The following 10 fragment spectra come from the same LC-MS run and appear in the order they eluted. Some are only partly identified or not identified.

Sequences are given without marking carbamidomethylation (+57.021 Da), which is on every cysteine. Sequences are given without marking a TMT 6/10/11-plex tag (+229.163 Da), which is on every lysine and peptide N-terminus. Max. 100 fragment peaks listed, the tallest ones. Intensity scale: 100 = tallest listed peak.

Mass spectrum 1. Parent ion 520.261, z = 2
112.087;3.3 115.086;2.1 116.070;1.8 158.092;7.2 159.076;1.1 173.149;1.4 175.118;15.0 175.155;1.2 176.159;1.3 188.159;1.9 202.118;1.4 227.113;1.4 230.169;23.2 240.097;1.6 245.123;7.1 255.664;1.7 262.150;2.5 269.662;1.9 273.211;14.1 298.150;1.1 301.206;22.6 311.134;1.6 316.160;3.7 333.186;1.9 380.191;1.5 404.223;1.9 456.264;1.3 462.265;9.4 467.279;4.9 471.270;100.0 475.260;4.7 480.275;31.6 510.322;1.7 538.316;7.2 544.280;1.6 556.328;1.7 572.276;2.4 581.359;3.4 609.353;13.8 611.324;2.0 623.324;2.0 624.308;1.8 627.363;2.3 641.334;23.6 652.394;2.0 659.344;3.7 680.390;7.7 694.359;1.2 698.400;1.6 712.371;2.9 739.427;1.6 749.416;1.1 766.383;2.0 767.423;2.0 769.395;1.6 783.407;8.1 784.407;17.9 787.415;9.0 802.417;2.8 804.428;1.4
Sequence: APS[+79.9663]AAASR (very high, 99%)
Monoisotopic mass: 1038.5062 Da
Fragment matches:
prec-H3PO4 2+: 471.27
y7-H3PO4: 641.33
tag ion: 230.17
b1: 301.21
y1: 175.12
a1: 273.21
b5-H3PO4: 609.35
b6-H3PO4: 680.39
b4-H3PO4: 538.32
y1-NH3: 158.09
y2-NH3: 245.12
b3-H3PO4: 467.28
y5: 475.26
y3-NH3: 316.16
imm R-NH3: 112.09
y2: 262.15
b7-H3PO4: 767.42
y3: 333.19
y4: 404.22
y6-H3PO4: 544.28
AS internal: 159.08

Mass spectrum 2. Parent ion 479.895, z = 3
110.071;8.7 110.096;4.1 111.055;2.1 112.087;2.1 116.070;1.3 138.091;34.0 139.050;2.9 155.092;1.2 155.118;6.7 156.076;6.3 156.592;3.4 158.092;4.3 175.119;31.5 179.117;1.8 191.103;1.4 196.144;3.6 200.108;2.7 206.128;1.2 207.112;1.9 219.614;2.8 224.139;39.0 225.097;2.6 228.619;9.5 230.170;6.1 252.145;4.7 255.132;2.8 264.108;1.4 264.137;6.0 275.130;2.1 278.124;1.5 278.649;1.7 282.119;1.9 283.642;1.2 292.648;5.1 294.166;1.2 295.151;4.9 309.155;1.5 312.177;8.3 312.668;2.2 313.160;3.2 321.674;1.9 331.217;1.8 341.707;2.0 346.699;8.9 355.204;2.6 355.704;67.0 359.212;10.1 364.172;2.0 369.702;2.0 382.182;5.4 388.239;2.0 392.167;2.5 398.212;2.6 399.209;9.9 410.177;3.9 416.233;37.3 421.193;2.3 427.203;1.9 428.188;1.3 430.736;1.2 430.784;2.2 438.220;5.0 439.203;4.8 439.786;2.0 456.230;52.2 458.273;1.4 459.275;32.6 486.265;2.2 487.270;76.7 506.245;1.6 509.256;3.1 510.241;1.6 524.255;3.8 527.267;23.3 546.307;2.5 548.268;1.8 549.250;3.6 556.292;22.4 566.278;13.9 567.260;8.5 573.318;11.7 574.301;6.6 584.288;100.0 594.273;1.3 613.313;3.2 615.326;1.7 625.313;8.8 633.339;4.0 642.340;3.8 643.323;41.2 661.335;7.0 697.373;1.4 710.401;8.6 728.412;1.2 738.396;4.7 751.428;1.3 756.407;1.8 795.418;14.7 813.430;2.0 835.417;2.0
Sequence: EGASS[+79.9663]IGAGSHR (high, 85%) or EGAS[+79.9663]SIGAGSHR (very low, 15%)
Localization is not certain.
Monoisotopic mass: 1436.6612 Da
Fragment matches (best match):
y6: 584.29
b3: 487.27
y4: 456.23
b5-H3PO4: 643.32
b2: 416.23
a3: 459.28
y1: 175.12
y5: 527.27
b4-H2O: 556.29
y6-H2O: 566.28
b1: 359.21
y3: 399.21
y4 2+: 228.62
imm H: 110.07
y6-NH3: 567.26
y2: 312.18
b4: 574.30
tag ion: 230.17
y5 2+: 264.14
y3-NH3: 382.18
y6 2+: 292.65
y4-H2O: 438.22
y2-NH3: 295.15
y4-NH3: 439.20
y1-NH3: 158.09
y2 2+: 156.59
y5-H2O: 509.26
y4-H2O 2+: 219.61
y5-H2O 2+: 255.13
y3 2+: 200.11
SH internal: 225.10
a4: 546.31
imm R-NH3: 112.09
a2: 388.24
b7-H3PO4: 813.43
GSH internal: 282.12
a1: 331.22
b6-H3PO4: 756.41
y5-NH3: 510.24
y3-H2O 2+: 191.10
GSH-H2O internal: 264.11
y7: 697.37
y6-H2O 2+: 283.64
y2-H2O: 294.17

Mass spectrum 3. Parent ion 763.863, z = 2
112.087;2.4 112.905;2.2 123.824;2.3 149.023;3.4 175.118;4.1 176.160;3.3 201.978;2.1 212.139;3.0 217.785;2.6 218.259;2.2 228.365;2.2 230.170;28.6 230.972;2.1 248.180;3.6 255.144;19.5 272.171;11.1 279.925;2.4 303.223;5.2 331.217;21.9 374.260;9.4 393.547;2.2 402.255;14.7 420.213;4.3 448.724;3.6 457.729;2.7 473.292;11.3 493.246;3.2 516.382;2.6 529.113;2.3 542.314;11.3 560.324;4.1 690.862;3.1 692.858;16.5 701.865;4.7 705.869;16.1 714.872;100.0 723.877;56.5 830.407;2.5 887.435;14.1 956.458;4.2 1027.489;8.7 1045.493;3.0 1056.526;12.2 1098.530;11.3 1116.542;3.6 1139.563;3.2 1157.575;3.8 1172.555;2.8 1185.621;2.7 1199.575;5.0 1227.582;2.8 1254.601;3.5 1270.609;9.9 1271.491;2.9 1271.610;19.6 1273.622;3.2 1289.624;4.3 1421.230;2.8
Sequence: TAAS[+79.9663]GGGGSGAATPR (high, 95%)
Monoisotopic mass: 1525.7089 Da
Fragment matches:
prec-H3PO4 2+: 714.87
tag ion: 230.17
b1: 331.22
y2-NH3: 255.14
b2: 402.26
y11: 887.44
b12-H3PO4: 1056.53
b4-H3PO4: 542.31
b3: 473.29
y14-H3PO4: 1098.53
y2: 272.17
a2: 374.26
y13-H3PO4: 1027.49
a1: 303.22
y12-H3PO4: 956.46
y1: 175.12
b13-H3PO4: 1157.58
y10: 830.41
imm R-NH3: 112.09

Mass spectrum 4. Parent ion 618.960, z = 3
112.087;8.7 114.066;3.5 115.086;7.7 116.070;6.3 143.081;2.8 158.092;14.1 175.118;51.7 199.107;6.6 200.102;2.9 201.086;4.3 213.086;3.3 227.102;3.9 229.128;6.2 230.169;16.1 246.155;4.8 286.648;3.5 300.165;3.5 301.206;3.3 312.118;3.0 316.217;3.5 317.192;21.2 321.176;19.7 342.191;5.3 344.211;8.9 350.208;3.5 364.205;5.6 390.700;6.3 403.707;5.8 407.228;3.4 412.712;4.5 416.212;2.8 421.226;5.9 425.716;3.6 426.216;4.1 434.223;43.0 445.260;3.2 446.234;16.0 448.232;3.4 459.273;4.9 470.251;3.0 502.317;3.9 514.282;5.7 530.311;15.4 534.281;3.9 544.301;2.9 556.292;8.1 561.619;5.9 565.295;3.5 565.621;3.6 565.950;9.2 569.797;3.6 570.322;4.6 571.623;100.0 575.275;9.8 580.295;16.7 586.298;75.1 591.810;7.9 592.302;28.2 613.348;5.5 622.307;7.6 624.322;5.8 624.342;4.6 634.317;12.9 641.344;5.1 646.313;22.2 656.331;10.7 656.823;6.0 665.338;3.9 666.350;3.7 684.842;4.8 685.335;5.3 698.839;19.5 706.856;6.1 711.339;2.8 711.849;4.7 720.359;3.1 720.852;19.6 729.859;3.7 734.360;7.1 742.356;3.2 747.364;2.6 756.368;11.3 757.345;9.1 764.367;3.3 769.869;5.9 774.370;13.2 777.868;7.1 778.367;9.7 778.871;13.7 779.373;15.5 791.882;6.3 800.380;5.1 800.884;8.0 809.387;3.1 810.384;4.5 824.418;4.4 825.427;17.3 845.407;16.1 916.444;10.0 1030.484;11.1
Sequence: NTS[+79.9663]GRNAAQAEEAAR (very high, 98%)
Monoisotopic mass: 1853.8584 Da
Fragment matches:
prec-H3PO4 3+: 586.30
y1: 175.12
y6: 646.31
y3: 317.19
b12-H3PO4 2+: 720.85
tag ion: 230.17
y8: 845.41
y4: 446.23
y1-NH3: 158.09
y7: 774.37
y10: 1030.48
b11-H3PO4 2+: 656.33
y9: 916.44
y5: 575.28
y7-NH3: 757.35
b1: 344.21
imm R-NH3: 112.09
b9-H3PO4 2+: 556.29
b10-H3PO4 2+: 591.81
y12 2+: 622.31
b14-H3PO4 2+: 791.88
y2-NH3: 229.13
y13-H3PO4 2+: 656.82
b6-H3PO4 2+: 421.23
b3-H3PO4: 514.28
b5-H3PO4 2+: 364.21
y2: 246.16
y3-NH3: 300.17
a1: 316.22
b2: 445.26

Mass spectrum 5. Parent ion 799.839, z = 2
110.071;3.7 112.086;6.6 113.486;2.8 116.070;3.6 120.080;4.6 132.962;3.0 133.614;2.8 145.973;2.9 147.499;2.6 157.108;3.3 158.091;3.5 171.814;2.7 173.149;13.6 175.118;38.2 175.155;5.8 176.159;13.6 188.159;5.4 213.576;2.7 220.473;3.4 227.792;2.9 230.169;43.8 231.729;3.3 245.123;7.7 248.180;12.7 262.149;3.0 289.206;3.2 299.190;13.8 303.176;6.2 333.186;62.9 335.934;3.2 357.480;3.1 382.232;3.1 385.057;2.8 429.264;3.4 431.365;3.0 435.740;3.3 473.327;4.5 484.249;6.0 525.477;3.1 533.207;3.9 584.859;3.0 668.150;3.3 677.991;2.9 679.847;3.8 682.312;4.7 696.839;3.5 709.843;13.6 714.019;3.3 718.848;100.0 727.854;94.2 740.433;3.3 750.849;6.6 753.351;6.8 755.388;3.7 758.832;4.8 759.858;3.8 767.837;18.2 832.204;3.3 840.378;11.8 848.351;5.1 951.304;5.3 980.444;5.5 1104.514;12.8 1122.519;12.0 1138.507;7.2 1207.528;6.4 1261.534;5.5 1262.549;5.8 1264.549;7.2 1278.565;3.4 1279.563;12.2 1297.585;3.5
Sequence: S[+79.9663]GTGM[+15.9949]SASFDASR (moderate, 80%) or SGT[+79.9663]GM[+15.9949]SASFDASR (very low, 15%)
Localization is not certain.
Fragment matches (best match):
y3: 333.19
tag ion: 230.17
y1: 175.12
prec-CH4SO 2+: 767.84
y8: 840.38
y2-NH3: 245.12
y12-CH4SO: 1138.51
y7: 753.35
prec-H3PO4 2+: 750.85
imm R-NH3: 112.09
y10-CH4SO: 980.44
y6: 682.31
imm F: 120.08
y1-NH3: 158.09
y1-H2O: 157.11
y2: 262.15

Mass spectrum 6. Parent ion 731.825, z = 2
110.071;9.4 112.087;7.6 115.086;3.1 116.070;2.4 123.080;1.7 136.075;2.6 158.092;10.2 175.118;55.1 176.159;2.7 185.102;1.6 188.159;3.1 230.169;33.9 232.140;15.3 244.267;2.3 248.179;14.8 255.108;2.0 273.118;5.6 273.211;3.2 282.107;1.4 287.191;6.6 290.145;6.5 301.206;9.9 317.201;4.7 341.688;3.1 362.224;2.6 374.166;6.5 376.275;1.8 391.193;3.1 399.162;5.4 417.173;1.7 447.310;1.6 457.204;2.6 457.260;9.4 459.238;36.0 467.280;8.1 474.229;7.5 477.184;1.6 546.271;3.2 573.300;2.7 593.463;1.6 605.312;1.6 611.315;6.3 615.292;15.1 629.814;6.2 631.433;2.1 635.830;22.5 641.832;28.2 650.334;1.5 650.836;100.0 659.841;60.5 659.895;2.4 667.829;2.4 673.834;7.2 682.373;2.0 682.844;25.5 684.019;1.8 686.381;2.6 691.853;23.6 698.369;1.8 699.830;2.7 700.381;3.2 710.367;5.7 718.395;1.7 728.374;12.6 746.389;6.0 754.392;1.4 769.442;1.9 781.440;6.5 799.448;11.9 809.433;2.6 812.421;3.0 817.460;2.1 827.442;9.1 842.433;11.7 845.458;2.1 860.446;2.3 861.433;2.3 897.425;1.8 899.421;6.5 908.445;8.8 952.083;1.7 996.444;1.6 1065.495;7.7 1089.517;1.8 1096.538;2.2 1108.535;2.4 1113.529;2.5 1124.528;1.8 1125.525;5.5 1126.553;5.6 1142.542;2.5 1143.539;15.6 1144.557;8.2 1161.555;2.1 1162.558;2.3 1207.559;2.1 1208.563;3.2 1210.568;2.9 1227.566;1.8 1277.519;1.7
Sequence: GGDSS[+79.9663]LVM[+15.9949]TDR (high, 95%)
Monoisotopic mass: 1461.6374 Da
Fragment matches:
y1: 175.12
b3: 459.24
tag ion: 230.17
b5-H3PO4: 615.29
b6-H3PO4: 728.37
y1-NH3: 158.09
b7-H3PO4: 827.44
imm R-NH3: 112.09
y4-CH4SO: 474.23
b1: 287.19
y2: 290.15
y3-NH3: 374.17
y2-NH3: 273.12
b4: 546.27
y3: 391.19
y5-CH4SO: 573.30
y6-CH4SO: 686.38

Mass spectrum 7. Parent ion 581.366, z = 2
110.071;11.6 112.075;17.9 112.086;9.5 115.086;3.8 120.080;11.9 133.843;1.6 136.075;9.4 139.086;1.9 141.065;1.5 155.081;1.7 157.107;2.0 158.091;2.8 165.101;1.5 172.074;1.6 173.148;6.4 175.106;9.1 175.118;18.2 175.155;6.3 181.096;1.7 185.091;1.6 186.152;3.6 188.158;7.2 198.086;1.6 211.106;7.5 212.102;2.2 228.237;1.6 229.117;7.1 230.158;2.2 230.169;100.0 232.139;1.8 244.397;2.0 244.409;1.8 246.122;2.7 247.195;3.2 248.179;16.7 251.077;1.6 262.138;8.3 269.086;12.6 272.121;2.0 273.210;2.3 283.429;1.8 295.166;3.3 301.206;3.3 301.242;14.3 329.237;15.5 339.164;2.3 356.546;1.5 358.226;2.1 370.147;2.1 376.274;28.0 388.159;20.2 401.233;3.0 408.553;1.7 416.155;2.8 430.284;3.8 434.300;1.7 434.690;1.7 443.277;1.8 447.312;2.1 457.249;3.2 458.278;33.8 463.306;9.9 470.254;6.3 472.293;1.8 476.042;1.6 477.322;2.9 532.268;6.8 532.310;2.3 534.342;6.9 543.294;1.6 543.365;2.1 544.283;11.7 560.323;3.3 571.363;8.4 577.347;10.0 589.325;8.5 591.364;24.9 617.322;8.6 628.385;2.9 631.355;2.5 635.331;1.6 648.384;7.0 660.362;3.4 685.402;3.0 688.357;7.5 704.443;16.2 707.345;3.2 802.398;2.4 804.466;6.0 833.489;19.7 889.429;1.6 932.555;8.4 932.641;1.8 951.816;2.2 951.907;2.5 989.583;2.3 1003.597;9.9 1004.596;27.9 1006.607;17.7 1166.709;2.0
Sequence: VEIGGTK (very high, 99%)
Monoisotopic mass: 1160.7171 Da
Fragment matches:
tag ion: 230.17
b2: 458.28
y1: 376.27
y4: 591.36
y6: 833.49
y5: 704.44
b1: 329.24
a1: 301.24
b3: 571.36
y3: 534.34
a2: 430.28
b5: 685.40
y2: 477.32
b4: 628.39
a3: 543.37

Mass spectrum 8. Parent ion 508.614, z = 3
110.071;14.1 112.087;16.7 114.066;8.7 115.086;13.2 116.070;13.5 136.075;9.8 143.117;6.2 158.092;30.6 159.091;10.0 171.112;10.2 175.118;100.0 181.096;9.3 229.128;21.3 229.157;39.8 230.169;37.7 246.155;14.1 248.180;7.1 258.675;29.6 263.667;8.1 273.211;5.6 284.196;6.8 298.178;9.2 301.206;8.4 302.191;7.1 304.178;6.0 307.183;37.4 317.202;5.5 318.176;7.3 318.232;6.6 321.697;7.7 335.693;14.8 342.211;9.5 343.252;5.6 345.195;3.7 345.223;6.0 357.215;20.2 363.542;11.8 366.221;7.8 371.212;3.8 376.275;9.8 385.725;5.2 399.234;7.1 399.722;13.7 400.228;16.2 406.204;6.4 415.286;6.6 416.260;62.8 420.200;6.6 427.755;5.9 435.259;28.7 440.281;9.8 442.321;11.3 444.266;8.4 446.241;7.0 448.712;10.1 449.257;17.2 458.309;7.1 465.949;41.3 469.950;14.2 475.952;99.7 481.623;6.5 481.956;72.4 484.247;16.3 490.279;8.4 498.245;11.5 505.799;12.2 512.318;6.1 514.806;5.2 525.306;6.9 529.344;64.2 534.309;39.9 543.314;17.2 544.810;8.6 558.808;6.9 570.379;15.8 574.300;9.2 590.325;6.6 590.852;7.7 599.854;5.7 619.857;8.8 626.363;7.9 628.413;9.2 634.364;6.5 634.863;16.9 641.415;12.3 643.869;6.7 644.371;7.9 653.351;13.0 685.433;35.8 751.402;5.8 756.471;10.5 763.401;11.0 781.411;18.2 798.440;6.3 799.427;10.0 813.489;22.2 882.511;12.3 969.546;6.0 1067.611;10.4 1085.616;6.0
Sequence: ARS[+79.9663]SGAGVLGLAR (low, 55%) or ARSS[+79.9663]GAGVLGLAR (low, 45%)
Localization is not certain.
Fragment matches (best match):
y1: 175.12
prec-H3PO4 3+: 475.95
y5: 529.34
y4: 416.26
b10-H3PO4 2+: 534.31
b2 2+: 229.16
tag ion: 230.17
b4-H3PO4 2+: 307.18
y7: 685.43
y1-NH3: 158.09
y9: 813.49
y2-NH3: 229.13
b8-H3PO4 2+: 449.26
imm R-NH3: 112.09
b5-H3PO4 2+: 335.69
y2: 246.16
b7-H3PO4 2+: 399.72
y10-H2O: 882.51
b9-H3PO4 2+: 505.80
b8 2+: 498.25
y8: 756.47
b10-H3PO4: 1067.61
LG internal: 171.11
b7 2+: 448.71
b2-NH3: 440.28
y3-NH3: 342.21
y6: 628.41
b1: 301.21
b3-H3PO4 2+: 263.67
b12-H3PO4 2+: 626.36
b11-H3PO4 2+: 590.85
y4-NH3: 399.23
LGL internal: 284.20
b6 2+: 420.20
b7-H3PO4: 798.44
LG-CO internal: 143.12
y5-NH3: 512.32
y11-H3PO4: 969.55
a1: 273.21
b6-H3PO4 2+: 371.21

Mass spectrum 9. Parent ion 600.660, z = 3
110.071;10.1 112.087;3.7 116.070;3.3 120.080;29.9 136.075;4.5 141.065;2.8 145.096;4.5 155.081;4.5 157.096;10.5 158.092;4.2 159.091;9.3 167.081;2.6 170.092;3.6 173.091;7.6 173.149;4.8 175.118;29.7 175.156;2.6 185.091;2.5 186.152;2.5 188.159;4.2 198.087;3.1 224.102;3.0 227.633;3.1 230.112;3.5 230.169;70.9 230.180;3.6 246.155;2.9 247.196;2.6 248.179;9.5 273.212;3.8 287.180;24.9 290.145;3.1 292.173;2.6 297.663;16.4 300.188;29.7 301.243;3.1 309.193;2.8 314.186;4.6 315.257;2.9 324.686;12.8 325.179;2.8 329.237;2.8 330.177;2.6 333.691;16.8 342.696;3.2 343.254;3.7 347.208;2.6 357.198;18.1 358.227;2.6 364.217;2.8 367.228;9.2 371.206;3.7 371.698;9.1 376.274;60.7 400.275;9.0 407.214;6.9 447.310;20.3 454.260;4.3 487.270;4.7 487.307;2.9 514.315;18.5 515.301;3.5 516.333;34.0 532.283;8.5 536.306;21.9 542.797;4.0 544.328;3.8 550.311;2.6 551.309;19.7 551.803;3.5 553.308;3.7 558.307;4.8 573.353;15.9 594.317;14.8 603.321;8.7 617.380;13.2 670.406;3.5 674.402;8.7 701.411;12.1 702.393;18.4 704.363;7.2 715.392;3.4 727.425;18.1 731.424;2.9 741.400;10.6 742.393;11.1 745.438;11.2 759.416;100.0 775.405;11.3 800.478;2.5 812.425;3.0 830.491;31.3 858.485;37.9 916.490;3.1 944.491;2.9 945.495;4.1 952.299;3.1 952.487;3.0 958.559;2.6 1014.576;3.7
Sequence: LGNSTGVVGATS[+79.9663]AK (high, 95%)
Monoisotopic mass: 1798.9596 Da
Fragment matches:
b6: 759.42
tag ion: 230.17
y1: 376.27
b7: 858.49
y3-H3PO4: 516.33
a7: 830.49
y2: 447.31
b3: 514.32
b5: 702.39
y4-H3PO4: 617.38
y6-H3PO4: 745.44
b6-NH3: 742.39
b6-H2O: 741.40
b2: 400.28
a5: 674.40
b1: 343.25
b9: 1014.58
GAT internal: 230.11
a6: 731.42
a1: 315.26
y4-H3PO4 2+: 309.19

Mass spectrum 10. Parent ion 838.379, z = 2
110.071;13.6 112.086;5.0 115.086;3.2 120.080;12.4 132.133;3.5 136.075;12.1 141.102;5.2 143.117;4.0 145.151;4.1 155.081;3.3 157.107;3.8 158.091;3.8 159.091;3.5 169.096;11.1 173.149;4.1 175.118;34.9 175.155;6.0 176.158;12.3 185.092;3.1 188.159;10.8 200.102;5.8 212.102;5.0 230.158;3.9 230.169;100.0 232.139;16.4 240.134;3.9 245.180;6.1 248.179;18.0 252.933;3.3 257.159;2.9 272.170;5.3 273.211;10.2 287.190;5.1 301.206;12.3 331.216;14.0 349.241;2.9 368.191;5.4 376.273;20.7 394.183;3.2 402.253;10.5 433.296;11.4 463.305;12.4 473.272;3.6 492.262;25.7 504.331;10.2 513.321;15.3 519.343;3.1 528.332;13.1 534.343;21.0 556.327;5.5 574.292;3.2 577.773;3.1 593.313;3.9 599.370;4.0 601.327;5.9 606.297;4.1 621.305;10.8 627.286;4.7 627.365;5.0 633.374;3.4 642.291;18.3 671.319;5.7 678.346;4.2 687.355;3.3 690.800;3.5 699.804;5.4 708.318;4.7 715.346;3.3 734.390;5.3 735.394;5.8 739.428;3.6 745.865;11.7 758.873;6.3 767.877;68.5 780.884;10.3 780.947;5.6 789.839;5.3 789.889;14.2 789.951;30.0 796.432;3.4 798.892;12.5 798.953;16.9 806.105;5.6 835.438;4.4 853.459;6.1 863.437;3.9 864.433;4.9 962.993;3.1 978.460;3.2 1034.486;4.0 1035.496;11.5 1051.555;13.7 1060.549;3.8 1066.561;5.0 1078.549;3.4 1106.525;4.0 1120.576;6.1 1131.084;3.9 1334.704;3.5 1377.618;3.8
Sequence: FDELEGGGAGT[+79.9663]TGR (moderate, 70%) or FDELEGGGAGTT[+79.9663]GR (very low, 15%)
Localization is not certain.
Fragment matches (best match):
tag ion: 230.17
y1: 175.12
b2: 492.26
y2: 232.14
imm F: 120.08
b3: 621.31
b4: 734.39
imm R-NH3: 112.09
a5: 835.44
b8: 1034.49
b5: 863.44
a3: 593.31
y1-NH3: 158.09
y1-H2O: 157.11
y9-H3PO4: 715.35
a1: 349.24

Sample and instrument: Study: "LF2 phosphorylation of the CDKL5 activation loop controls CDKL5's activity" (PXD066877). Species sampled: Chlamydomonas reinhardtii. Sample conditions: method: TMT 6-plex, Q Exactive Plus. Peptides were produced with trypsin as the protease. Fragmented by HCD.